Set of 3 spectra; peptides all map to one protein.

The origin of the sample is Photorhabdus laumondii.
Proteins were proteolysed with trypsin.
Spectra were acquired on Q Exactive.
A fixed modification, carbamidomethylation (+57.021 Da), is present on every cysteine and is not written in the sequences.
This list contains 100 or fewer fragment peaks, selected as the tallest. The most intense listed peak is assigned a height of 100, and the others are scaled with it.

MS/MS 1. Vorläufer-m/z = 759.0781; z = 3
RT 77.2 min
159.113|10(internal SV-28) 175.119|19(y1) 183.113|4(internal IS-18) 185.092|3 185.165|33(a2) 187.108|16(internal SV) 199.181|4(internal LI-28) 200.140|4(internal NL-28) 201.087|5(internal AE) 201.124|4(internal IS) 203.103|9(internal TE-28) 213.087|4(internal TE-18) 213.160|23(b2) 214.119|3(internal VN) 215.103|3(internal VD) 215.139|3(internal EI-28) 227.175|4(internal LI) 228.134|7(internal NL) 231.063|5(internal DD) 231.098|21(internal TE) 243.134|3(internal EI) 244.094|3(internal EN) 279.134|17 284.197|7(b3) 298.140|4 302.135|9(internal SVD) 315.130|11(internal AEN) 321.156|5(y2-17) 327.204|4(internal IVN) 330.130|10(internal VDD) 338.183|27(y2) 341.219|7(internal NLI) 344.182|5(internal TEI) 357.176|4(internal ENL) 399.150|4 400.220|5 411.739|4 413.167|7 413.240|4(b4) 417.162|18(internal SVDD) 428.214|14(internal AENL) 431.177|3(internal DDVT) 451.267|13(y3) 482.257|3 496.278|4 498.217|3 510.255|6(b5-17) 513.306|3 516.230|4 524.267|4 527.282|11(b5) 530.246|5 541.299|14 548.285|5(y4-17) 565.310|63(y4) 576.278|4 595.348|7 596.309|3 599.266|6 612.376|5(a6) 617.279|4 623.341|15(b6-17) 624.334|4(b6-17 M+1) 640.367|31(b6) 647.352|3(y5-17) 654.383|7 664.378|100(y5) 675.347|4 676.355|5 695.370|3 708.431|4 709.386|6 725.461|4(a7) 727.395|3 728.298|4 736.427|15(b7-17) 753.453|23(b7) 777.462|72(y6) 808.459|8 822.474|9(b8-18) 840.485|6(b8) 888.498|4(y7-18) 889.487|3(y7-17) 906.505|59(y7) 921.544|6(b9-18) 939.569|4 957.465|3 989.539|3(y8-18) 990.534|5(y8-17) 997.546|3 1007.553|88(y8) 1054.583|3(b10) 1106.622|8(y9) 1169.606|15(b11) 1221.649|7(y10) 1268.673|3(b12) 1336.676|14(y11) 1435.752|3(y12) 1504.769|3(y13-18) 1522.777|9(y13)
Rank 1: LVAENLISVDDVTEIVNLYR
Conf.: very high, 99%
Alternatives: nothing close

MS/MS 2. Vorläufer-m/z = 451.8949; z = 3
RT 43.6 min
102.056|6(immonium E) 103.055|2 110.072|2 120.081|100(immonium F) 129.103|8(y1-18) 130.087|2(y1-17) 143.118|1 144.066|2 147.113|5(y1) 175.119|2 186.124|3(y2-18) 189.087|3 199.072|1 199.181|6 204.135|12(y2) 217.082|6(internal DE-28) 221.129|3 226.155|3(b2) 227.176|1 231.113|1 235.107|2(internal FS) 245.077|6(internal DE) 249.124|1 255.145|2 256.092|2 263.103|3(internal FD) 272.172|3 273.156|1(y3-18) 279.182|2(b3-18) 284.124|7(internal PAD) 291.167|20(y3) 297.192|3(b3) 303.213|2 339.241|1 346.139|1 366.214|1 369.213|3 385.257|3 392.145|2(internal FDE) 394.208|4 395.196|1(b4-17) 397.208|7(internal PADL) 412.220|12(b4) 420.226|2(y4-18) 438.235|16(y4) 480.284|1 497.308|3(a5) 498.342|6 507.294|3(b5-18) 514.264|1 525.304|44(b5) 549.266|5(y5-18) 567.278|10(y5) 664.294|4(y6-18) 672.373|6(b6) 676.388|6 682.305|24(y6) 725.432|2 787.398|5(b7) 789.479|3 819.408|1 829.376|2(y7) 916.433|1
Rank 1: KPADLFDEFSGK
Conf.: very high, 99%
Alternatives: nothing close

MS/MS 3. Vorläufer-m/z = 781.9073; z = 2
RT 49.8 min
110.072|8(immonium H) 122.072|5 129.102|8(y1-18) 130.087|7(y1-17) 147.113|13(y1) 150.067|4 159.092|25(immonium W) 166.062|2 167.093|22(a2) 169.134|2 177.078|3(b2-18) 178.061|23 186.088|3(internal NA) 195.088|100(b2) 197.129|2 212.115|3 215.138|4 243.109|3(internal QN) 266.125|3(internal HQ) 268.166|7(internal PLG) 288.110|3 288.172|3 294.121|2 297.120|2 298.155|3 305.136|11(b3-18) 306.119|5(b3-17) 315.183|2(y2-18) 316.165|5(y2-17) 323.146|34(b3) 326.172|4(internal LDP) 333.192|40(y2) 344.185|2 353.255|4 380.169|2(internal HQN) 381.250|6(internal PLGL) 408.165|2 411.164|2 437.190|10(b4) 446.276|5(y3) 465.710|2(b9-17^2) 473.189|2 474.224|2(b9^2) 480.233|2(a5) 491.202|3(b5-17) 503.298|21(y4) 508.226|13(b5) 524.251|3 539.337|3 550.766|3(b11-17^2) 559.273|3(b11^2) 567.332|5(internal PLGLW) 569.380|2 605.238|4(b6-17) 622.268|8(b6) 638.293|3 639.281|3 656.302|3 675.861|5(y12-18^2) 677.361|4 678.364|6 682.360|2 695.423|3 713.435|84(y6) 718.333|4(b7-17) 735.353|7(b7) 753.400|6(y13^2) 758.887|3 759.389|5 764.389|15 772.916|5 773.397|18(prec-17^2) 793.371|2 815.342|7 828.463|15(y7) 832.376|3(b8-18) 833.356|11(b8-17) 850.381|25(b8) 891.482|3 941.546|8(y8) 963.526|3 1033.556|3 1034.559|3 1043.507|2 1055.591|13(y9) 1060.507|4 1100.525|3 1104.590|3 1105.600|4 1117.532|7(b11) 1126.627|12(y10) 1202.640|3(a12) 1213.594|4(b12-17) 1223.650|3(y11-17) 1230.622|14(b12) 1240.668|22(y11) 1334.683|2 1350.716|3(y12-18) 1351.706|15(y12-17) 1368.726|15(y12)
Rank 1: GHQNANLDPLGLWK
Conf.: very high, 99%
Alternatives: nothing close

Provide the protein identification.
2-oxoglutarate dehydrogenase E1 component (sucA, A0A6L9JM94).

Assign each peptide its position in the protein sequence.
GHQNANLDPLGLWK (103-116), KPADLFDEFSGK (276-287), LVAENLISVDDVTEIVNLYR (493-512).

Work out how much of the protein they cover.
46 of its 935 residues (5%).